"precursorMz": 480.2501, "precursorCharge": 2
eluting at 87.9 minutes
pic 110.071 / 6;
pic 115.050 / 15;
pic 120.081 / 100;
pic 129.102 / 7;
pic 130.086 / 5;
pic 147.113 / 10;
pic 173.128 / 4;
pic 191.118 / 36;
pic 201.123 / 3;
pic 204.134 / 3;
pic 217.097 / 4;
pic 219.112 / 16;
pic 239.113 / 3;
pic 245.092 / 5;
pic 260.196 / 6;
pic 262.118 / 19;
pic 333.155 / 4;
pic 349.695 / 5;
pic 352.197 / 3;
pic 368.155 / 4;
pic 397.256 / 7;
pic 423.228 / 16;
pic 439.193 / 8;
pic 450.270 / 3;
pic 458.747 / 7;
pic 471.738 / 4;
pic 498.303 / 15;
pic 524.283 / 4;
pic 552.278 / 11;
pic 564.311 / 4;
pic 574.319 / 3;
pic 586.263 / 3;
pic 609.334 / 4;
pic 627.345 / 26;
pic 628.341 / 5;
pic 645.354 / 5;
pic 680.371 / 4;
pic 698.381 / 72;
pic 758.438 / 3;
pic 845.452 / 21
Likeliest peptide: [Carbamyl]-AFAETHIK
P(correct): 99%
Elemental formula: C43H66N12O13; Monoisotopic mass: 958.4872 Da; From protein: Leucine-rich PPR motif-containing protein, mitochondrial (LRPPRC, P42704); Taxon: Homo sapiens
Peak annotations:
* 120.08 = immonium F
* 698.38 = y6
* 191.12 = int(FA-CO)
* 627.35 = y5
* 845.45 = y7
* 262.12 = b2
* 423.23 = y7^2
* 219.11 = int(FA)
* 498.30 = y4
* 115.05 = b1
* 147.11 = y1
* 439.19 = int(AETH)
* 397.26 = y3
* 129.10 = y1-H2O
* 260.20 = y2
* 110.07 = immonium H
* 130.09 = y1-NH3
* 349.70 = y6^2
* 333.16 = b3
* 368.16 = int(ETH)
* 471.74 = prec-NH3^2
* 609.33 = y5-H2O
* 680.37 = y6-H2O
* 239.11 = int(TH)
* 352.20 = int(THI)

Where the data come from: Species of origin: Homo sapiens. Sample conditions: material: cell line; strain: 59M. Proteins were digested with trypsin. Method used for fragmentation: HCD.